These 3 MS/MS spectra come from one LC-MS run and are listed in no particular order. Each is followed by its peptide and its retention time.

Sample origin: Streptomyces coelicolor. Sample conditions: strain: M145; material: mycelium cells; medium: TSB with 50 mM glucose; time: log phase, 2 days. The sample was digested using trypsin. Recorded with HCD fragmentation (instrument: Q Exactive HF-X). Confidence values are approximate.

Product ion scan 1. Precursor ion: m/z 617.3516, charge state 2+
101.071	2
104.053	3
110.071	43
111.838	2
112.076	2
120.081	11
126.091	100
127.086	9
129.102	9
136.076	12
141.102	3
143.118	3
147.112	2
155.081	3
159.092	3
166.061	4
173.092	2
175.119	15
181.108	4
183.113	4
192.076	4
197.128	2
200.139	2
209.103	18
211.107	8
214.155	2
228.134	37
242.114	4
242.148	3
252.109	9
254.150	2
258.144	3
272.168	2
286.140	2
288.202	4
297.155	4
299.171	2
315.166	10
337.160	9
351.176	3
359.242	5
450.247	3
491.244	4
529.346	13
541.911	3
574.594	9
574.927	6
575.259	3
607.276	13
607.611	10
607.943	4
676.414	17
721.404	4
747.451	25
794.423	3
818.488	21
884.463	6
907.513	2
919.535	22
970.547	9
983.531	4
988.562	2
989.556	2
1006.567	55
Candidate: GK(+42.01)STAAFGLALR
Match confidence: 99%
What each peak is: Imm-F (120.08), Imm-K(ac)-NH3 (126.09), Imm-K(ac) (143.12), internal TA-H2O (155.08), internal TA (173.09), y1 (175.12), a2 (200.14), b2-NH3 (211.11), b2 (228.13), internal GLA (242.15), internal K(+42.01)S (258.14), y2 (288.20), b3-H2O (297.16), b3 (315.17), y3 (359.24), y5 (529.35), y6 (676.41), y7 (747.45), y8 (818.49), y9 (919.54), y10-H2O (988.56), y10-H2O iso1 (989.56), y10 (1006.57)
Retention time: 28.2 min

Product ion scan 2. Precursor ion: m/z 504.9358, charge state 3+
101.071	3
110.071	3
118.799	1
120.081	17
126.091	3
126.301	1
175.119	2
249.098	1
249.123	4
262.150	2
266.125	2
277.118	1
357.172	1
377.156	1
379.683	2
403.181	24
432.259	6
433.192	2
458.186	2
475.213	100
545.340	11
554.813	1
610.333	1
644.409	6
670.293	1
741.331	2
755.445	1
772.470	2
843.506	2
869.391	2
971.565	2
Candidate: FEQHQAQVIK(+42.01)SR
Match confidence: 99%
What each peak is: Imm-Q (101.07), Imm-H (110.07), Imm-F (120.08), Imm-K(ac)-NH3 (126.09), y1 (175.12), a2 (249.12), y2 (262.15), b2 (277.12), y3 (432.26), y4 (545.34), y9^2+ (554.81), y10-NH3^2+ (610.33), y5 (644.41), b5 (670.29), b6 (741.33), y6-NH3 (755.45), y6 (772.47), y7 (843.51), b7 (869.39), y8 (971.57)
Retention time: 6.3 min

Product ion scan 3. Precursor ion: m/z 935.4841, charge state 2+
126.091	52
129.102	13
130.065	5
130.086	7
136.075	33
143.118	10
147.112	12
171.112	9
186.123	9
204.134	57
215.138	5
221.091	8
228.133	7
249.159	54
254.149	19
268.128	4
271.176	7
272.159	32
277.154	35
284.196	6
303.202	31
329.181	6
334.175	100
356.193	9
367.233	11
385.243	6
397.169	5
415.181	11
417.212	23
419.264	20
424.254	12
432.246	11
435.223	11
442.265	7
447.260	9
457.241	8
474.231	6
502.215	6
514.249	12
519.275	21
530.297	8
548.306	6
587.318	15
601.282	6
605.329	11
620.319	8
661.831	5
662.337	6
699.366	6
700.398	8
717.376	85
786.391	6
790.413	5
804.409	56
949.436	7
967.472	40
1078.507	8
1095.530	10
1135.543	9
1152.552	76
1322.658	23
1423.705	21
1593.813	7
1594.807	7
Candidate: IYGLTK(+42.01)GQYSPTSEVGK
Match confidence: 99%
What each peak is: Imm-K(ac)-NH3 (126.09), y1-H2O (129.10), y1-NH3 (130.09), Imm-Y (136.08), Imm-K(ac) (143.12), y1 (147.11), internal GL (171.11), y2-H2O (186.12), y2 (204.13), internal LT (215.14), internal YG (221.09), internal K(+42.01)G (228.13), a2 (249.16), internal TK(+42.01)-H2O (254.15), internal TK(+42.01) (272.16), b2 (277.15), y3 (303.20), internal TK(+42.01)G (329.18), b3 (334.18), internal K(+42.01)GQ (356.19), internal LTK(+42.01)-H2O (367.23), internal LTK(+42.01) (385.24), internal PTSE (415.18), a4 (419.26), y4 (432.25), internal YGLT (435.22), internal GLTK(+42.01) (442.27), b4 (447.26), internal TK(+42.01)GQ (457.24), internal PTSEV (514.25), y5 (519.28), b5-H2O (530.30), b5 (548.31), y6 (620.32), y12^2+ (661.83), y12^2+ iso1 (662.34), y7-H2O (699.37), b6-H2O (700.40), y7 (717.38), y8-H2O (786.39), y8 (804.41), y9 (967.47), y10-NH3 (1078.51), y10 (1095.53), y11 (1152.55), y12 (1322.66), y13 (1423.71), y15 (1593.81), y15 iso1 (1594.81)
Retention time: 22.6 min